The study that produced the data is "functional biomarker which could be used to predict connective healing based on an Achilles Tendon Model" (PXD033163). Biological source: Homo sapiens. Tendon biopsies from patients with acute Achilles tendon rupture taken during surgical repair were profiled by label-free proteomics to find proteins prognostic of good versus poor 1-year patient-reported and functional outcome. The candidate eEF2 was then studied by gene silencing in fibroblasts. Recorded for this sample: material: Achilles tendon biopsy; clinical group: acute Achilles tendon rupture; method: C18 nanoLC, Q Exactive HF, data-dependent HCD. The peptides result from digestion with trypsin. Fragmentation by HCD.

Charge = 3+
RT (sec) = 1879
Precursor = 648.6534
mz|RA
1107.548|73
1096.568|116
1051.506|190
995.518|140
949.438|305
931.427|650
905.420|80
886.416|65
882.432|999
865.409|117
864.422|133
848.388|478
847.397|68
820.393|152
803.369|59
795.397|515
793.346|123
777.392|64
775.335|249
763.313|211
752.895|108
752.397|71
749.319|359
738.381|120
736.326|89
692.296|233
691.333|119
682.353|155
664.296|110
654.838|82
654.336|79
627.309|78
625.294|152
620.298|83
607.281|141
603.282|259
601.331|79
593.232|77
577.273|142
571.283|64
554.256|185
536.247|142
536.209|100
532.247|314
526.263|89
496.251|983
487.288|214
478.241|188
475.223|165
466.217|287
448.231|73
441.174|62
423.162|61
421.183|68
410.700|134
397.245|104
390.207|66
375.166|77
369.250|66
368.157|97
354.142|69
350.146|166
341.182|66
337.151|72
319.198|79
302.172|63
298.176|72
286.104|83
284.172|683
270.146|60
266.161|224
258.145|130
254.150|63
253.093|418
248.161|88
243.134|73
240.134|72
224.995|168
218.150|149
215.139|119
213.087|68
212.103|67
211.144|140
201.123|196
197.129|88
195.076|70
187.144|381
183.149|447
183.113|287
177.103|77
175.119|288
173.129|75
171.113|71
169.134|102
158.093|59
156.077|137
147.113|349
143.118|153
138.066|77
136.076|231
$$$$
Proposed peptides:
* [Carbamidomethyl]-VPGHEDGVTISGLEPDHK - 40%
* VPGH[Carbamidomethyl]EDGVTISGLEPDHK - 30%
* other - 30%
The fragments leave the site open.
Observed mass: 1942.938 Da
Peak labels (first sequence):
* 143.12 = internal GL-CO
* 147.11 = y1
* 171.11 = internal GL
* 173.13 = internal VT-CO
* 183.11 = internal VT-H2O
* 187.14 = internal TI-CO
* 197.13 = internal TI-H2O
* 201.12 = internal VT
* 213.09 = internal PD
* 215.14 = internal TI
* 240.13 = internal GVT-H2O
* 243.13 = internal LE
* 253.09 = internal DH
* 254.15 = b2
* 258.15 = internal GVT
* 266.16 = y2-H2O
* 284.17 = y2
* 302.17 = internal TIS
* 350.15 = internal PDH
* 375.17 = b7²⁺
* 421.18 = internal PGHE
* 448.23 = b4
* 466.22 = b9-H2O²⁺
* 475.22 = b9²⁺
* 478.24 = y4-H2O
* 496.25 = y4
* 536.21 = internal PGHED
* 577.27 = b5
* 593.23 = internal PGHEDG
* 607.28 = y5-H2O
* 625.29 = y5
* 692.30 = b6
* 738.38 = y6
* 749.32 = b7
* 777.39 = y7-H2O
* 795.40 = y7
* 820.39 = a8
* 848.39 = b8
* 864.42 = y8-H2O
* 865.41 = y8-NH3
* 882.43 = y8
* 931.43 = b9-H2O
* 949.44 = b9
* 995.52 = y9
* 1096.57 = y10